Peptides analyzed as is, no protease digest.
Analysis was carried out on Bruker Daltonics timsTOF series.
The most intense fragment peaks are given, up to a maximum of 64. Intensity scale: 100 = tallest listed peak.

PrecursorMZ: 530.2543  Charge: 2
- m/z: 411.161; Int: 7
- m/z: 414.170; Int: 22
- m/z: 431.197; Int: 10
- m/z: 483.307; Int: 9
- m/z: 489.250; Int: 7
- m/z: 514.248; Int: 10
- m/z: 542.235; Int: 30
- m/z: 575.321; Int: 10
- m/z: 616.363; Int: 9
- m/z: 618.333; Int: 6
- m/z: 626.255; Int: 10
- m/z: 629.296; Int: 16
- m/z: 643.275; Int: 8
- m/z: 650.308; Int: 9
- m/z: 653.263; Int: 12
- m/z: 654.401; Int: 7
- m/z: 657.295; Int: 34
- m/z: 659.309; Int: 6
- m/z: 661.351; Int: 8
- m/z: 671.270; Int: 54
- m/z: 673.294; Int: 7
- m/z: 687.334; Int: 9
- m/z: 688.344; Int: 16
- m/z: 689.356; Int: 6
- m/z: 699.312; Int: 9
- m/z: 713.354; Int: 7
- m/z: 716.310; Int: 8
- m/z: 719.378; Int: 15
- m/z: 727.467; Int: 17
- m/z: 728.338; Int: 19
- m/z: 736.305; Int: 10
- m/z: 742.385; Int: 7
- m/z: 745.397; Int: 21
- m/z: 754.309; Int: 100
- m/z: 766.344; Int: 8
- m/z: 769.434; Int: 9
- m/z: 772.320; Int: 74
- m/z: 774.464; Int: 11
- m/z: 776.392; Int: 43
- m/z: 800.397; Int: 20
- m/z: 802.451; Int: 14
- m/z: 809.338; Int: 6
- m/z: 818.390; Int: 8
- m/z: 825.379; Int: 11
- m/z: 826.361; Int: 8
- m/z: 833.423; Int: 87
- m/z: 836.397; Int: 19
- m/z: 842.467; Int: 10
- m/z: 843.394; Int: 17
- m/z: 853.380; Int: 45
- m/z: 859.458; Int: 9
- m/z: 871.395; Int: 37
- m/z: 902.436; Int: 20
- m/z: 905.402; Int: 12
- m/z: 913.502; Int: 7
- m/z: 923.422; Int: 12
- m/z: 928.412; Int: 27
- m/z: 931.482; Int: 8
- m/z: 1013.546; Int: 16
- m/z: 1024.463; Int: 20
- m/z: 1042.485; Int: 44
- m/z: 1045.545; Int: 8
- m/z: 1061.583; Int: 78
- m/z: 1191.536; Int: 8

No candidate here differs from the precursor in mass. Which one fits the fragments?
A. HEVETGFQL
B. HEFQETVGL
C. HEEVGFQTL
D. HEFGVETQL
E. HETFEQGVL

B, i.e. HEFQETVGL.

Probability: 99%
What each peak is: 414.170: b3 | 542.235: b4 | 629.296: y6-NH3 | 643.275: a5 | 653.263: b5-H2O | 671.270: b5 | 754.309: b6-H2O | 772.320: b6 | 776.392: y7-NH3 | 843.394: a7 | 853.380: b7-H2O | 871.395: b7 | 905.402: y8-NH3 | 928.412: b8